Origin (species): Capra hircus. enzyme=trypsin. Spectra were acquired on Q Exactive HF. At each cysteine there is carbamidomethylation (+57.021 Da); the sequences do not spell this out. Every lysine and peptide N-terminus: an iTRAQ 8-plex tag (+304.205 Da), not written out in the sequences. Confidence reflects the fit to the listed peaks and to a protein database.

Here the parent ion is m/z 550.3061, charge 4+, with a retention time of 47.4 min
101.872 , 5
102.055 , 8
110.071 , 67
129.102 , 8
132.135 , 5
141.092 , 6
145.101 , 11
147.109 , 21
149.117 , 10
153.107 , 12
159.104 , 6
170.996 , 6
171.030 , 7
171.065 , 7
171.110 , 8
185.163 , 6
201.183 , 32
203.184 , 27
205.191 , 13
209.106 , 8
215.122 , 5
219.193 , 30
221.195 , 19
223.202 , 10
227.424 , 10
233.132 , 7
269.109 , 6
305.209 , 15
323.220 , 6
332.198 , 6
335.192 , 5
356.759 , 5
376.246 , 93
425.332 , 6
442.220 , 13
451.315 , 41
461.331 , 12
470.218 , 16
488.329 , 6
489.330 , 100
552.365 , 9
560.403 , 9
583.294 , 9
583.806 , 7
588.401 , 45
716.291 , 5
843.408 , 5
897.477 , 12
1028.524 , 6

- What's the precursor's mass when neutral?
  Computed: 2197.195 Da. Method: (m/z − 1.00728) × 4.

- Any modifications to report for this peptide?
  No, there is none to report.

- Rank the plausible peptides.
  ALVLGGFAHMDTETK (99%)

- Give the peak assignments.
  451.315	y1
552.365	y2
897.477	y5
1028.524	y6
583.294	y7^2
376.246	b1
489.330	b2
588.401	b3
332.198	y3-H2O^2
461.331	a2
560.403	a3
102.055	imm E
110.071	imm H
305.209	cleaved tag